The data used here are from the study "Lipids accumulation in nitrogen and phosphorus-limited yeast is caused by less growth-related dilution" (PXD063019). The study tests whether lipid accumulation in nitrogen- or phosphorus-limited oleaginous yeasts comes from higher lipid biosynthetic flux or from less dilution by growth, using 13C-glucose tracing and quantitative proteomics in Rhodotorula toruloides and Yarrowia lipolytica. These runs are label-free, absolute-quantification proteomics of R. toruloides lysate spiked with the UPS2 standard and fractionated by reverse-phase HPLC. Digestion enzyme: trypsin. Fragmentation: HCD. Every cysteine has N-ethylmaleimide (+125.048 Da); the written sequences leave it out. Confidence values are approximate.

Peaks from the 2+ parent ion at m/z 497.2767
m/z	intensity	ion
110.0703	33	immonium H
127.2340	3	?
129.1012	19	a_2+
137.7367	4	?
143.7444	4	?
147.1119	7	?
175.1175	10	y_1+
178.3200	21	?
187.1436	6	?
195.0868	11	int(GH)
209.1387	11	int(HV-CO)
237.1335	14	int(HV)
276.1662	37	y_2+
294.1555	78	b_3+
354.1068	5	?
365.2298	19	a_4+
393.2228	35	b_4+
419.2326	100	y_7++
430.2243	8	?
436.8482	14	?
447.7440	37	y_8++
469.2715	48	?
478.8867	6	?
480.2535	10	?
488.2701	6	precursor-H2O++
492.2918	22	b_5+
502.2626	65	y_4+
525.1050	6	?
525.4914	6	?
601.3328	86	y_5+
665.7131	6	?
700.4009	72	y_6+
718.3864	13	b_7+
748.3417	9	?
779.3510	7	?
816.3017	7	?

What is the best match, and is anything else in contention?
VGHVVPETR
Estimated confidence: confident, 99%

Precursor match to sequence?
With a calculated m/z of 497.2774, the error comes to -1.5 ppm.

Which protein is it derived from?
RHTO0S04e04302g1_1 (RHTO0S_04e04302g, A0A061AP18, Rhodotorula toruloides), residues 103 to 111 (other genes whose proteins hold it: 1).

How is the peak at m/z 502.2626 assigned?
m/z 502.2626, ion y_4+, the last 4 residues (PETR), charge 1+.